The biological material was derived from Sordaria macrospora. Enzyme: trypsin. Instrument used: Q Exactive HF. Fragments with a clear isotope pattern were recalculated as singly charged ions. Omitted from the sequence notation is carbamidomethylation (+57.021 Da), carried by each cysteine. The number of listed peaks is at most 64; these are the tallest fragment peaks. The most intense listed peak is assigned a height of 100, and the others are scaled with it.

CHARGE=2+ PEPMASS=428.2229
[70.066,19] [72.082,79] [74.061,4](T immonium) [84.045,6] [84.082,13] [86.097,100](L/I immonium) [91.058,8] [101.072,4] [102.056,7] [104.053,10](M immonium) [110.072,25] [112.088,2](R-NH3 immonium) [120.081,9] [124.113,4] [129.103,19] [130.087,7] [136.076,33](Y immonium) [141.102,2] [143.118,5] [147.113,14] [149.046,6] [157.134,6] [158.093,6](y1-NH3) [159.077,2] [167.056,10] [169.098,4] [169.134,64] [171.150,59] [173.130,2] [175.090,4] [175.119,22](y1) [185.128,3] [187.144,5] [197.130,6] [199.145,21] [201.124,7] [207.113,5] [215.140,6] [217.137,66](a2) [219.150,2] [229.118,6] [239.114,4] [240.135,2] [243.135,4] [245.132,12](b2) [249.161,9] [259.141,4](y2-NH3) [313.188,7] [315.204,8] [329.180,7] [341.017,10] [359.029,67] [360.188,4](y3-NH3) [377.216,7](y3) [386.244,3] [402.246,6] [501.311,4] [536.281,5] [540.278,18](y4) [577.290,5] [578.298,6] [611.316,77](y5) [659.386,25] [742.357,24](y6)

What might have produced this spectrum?
IMAYTTR - 98%

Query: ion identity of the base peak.
At m/z 86.097: L/I immonium, corresponding to the immonium ion of leucine or isoleucine.